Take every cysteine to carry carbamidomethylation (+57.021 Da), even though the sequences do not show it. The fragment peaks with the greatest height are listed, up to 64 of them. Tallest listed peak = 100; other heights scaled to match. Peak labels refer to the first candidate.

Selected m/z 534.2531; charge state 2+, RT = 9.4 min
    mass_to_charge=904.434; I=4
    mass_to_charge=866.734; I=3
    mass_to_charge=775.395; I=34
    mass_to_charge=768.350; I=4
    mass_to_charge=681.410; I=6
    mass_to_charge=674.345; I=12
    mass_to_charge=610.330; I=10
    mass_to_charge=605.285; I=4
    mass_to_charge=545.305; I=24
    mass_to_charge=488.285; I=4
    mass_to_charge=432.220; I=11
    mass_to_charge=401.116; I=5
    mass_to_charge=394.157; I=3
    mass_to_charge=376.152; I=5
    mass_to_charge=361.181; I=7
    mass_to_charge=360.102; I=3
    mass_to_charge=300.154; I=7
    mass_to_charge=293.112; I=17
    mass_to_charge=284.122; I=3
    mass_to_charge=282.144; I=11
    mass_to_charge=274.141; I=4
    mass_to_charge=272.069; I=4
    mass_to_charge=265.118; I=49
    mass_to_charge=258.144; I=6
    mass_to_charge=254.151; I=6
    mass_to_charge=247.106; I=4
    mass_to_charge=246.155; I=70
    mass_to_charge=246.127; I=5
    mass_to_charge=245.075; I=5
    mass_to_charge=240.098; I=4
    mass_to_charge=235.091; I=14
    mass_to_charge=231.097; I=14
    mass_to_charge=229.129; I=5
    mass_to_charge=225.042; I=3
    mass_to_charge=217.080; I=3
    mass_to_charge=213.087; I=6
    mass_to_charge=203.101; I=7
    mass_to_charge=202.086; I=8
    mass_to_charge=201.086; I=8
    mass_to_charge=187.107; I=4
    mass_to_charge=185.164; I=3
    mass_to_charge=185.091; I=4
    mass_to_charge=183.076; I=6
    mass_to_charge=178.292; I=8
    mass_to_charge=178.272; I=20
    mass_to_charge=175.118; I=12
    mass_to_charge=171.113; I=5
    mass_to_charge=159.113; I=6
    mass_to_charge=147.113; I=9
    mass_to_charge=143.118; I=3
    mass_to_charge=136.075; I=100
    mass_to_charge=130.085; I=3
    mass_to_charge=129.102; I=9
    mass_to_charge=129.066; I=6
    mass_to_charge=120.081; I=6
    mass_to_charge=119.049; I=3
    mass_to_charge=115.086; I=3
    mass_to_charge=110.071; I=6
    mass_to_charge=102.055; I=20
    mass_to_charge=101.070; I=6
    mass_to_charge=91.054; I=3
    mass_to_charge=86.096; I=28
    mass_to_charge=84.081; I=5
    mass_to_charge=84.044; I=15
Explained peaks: 175.118 -> y1, 246.155 -> y2, 361.181 -> y3, 432.220 -> y4, 545.305 -> y5, 674.345 -> y6, 775.395 -> y7, 904.434 -> y8, 293.112 -> b2, 394.157 -> b3, 229.129 -> y2-NH3, 376.152 -> b3-H2O, 265.118 -> a2, 203.101 -> internal-ET-CO, 213.087 -> internal-ET-H2O, 231.097 -> internal-ET, 300.154 -> internal-LAD, 84.044 -> imm. E-H2O, 86.096 -> imm. L/I, 102.055 -> imm. E, 136.075 -> imm. Y
Peptide call: YETELADAR
Chance of being right: 0.99
PTMs: none
Chemical formula: C45H70N12O18
Mass error: -1.4 ppm
Share of listed intensity explained: 64%
Backbone bonds with an ion: 8 of 8
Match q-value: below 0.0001
Protein match: Lamin-B1 (LMNB1, P20700)
Observed mass: 1066.492 Da

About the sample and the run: The analysed material came from Homo sapiens. Experimental condition: material: conditioned medium; strain: leader subpopulation. The protease here was trypsin. Peptides were fragmented with HCD and the spectra were recorded on Thermo Orbitrap Fusion Lumos Tribrid.